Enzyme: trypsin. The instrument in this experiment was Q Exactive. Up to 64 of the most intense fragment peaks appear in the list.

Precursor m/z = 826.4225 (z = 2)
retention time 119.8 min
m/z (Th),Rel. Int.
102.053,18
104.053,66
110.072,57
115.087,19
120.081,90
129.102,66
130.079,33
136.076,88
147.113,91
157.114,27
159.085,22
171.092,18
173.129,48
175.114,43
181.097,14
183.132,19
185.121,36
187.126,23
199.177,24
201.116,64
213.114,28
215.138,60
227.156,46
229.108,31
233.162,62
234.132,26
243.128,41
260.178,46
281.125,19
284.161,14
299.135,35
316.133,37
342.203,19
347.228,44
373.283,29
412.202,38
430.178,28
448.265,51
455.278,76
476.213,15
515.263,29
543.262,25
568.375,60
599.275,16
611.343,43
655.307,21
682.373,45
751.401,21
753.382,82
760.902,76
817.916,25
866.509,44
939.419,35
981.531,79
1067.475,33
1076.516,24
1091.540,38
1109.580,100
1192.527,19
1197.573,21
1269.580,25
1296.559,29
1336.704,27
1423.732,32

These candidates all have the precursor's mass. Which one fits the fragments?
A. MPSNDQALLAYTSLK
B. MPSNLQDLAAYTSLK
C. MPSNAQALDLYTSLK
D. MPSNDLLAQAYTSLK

Choose B, MPSNLQDLAAYTSLK. Counting the matched b and y ions gives 9 for A, 13 for B, 8 for C and 9 for D.

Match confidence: very high, 99%
Peaks accounted for: y10 at 1109.58, y1 at 147.11, Y immonium at 136.08, y9 at 981.53, y14^2 at 760.90, y1-H2O at 129.10, M immonium at 104.05, y6 at 682.37, y8 at 866.51, y3 at 347.23, y5 at 611.34, b3 at 316.13, internal PSN at 299.14, y13 at 1423.73, a5 at 515.26, b4 at 430.18, y12 at 1336.70, parent-NH3^2 at 817.92, b5 at 543.26, internal PSNLQD at 655.31, internal PSN-H2O at 281.13